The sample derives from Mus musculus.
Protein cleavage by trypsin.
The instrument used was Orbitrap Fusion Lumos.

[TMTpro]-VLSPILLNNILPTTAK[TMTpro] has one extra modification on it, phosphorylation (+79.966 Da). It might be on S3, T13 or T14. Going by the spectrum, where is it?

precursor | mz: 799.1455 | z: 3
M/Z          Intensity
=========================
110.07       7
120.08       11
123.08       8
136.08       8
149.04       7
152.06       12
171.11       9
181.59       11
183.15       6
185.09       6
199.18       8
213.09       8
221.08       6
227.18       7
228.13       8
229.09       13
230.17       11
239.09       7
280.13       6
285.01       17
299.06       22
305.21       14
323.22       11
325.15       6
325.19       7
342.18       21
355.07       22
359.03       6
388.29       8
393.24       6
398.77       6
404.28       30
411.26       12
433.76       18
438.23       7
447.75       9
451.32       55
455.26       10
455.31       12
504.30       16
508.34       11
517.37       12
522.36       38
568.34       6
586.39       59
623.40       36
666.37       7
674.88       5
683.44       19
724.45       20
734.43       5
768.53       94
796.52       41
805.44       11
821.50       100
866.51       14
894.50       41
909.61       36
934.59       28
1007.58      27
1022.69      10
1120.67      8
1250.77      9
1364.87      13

Agreement with y5 at 821.50, b5 at 894.50 and y6 at 934.59 is found for S3 but not for T13. There is a fit between y3 at 623.40, y5 at 821.50 and b5 at 894.50 and S3, and none between y3 at 623.40, y5 at 821.50 and b5 at 894.50 and T14. The modified residue is S3: [TMTpro]-VLS[Phospho]PILLNNILPTTAK[TMTpro].

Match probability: 99%
Peak identities:
- int. IL-28, 199.18
- int. IL, 227.18
- int. LN, 228.13
- int. NN, 229.09
- cleaved tag, 305.21
- int. LNN, 342.18
- b1, 404.28
- y5^2, 411.26
- y1, 451.32
- int. LLNN, 455.26
- b2, 517.37
- y2, 522.36
- b3-98, 586.39
- y3, 623.40
- b4-98, 683.44
- y4, 724.45
- b5-98, 796.52
- y5, 821.50
- a5, 866.51
- b5, 894.50
- b6-98, 909.61
- y6, 934.59
- b6, 1007.58
- b7-98, 1022.69
- b7, 1120.67
- b9-98, 1250.77